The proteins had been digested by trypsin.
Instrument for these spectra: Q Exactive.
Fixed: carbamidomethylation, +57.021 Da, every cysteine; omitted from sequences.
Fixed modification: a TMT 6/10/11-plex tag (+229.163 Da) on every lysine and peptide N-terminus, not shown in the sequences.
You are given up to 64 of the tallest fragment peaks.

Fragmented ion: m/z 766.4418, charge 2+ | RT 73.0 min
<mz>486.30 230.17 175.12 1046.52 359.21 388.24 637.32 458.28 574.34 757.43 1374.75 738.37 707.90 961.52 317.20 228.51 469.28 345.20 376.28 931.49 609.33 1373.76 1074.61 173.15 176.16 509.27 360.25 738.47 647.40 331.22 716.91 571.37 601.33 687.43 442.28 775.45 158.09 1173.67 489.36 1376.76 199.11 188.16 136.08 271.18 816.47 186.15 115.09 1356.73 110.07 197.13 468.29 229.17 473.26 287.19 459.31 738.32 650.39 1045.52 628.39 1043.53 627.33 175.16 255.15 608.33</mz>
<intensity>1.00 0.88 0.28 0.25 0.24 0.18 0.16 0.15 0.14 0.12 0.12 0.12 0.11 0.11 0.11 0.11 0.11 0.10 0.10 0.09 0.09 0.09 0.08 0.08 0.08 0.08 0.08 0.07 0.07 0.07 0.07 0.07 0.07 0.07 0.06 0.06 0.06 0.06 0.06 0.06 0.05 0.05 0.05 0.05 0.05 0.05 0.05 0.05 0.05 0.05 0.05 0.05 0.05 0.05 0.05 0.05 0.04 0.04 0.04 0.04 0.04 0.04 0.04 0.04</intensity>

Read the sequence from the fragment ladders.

Precursor m/z 766.4418 at 2+ works out to 1530.869 Da neutral mass.

y series, C-terminal end first, starting from the mass of water plus a proton (19.018):
y? 647.40: +628.38 = a gap, not read here
y? 775.45: +128.05 = Q
y? 961.52: +186.07 = a mass that would fit W, or A + D, or E + G
y? 1074.61: +113.09 = L/I
y? 1173.67: +99.06 = V
Subtract the last y ion from the whole peptide (MH+): 358.21 = E with the terminal +229.16

b ions read from the N-terminal end; the starting point is a proton (1.007):
b1 359.21: +358.20 = E with the terminal +229.16
b2 458.28: +99.07 = V
b3 571.37: +113.09 = L/I
b4 628.39: +57.02 = G
b5 757.43: +129.04 = E

Result: EVLGEQ<628.38>, incomplete where a mass is shown. I and L are not distinguished.

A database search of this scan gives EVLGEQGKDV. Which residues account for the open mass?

The gap of 628.38 is GK(+229.16)DV, calculated 628.375.
Peptide mass: 1530.866 Da (calculated).

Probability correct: 0.99
Peak identities:
m/z 230.17: whole tag
m/z 331.22: a1
m/z 359.21: b1
m/z 458.28: b2
m/z 571.37: b3
m/z 628.39: b4
m/z 647.40: y4
m/z 650.39: b8++
m/z 707.90: b9++
m/z 757.43: b5
m/z 775.45: y5
m/z 961.52: y7
m/z 1074.61: y8
m/z 1173.67: y9